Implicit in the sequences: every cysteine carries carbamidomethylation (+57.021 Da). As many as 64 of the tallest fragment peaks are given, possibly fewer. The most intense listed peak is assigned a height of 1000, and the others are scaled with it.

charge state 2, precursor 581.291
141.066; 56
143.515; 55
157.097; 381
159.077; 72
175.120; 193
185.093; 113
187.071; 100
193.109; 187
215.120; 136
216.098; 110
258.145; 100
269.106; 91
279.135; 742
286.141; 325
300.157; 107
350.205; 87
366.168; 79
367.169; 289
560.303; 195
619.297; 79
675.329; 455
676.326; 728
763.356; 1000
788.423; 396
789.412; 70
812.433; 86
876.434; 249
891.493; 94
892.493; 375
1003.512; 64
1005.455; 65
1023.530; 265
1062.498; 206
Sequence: VGELSGGMQQR (secure, 99%)
Modifications: none | Bonds covered: 7 of 10 | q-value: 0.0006 | From protein: Trimethylamine N-oxide transport system ATP-binding protein TmoW (BruAb1_1568, Q57BU0) | Location: 165-175 | Order not shown by the fragments: G7-Q10
Annotated peaks:
141.066; 56 ?
143.515; 55 ?
157.097; 381 b2
159.077; 72 GE-CO internal
175.120; 193 y1
185.093; 113 ?
187.071; 100 GE internal
193.109; 187 ?
215.120; 136 ?
216.098; 110 ?
258.145; 100 a3
269.106; 91 ?
279.135; 742 ?
286.141; 325 b3
300.157; 107 GEL internal
350.205; 87 ?
366.168; 79 ?
367.169; 289 ?
560.303; 195 ?
619.297; 79 y5
675.329; 455 ?
676.326; 728 y6
763.356; 1000 y7
788.423; 396 ?
789.412; 70 ?
812.433; 86 ?
876.434; 249 y8
891.493; 94 ?
892.493; 375 ?
1003.512; 64 ?
1005.455; 65 ?
1023.530; 265 ?
1062.498; 206 y10

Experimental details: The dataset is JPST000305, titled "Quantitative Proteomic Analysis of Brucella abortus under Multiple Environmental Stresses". Sample from Brucella abortus. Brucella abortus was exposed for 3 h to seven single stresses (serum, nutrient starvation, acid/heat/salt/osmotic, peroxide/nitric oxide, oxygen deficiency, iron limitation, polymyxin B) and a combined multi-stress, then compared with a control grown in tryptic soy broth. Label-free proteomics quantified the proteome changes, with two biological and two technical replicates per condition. Conditions of this sample: strain: 104-M; material: cells. Proteins were cut into peptides with trypsin. These spectra were measured on Q Exactive.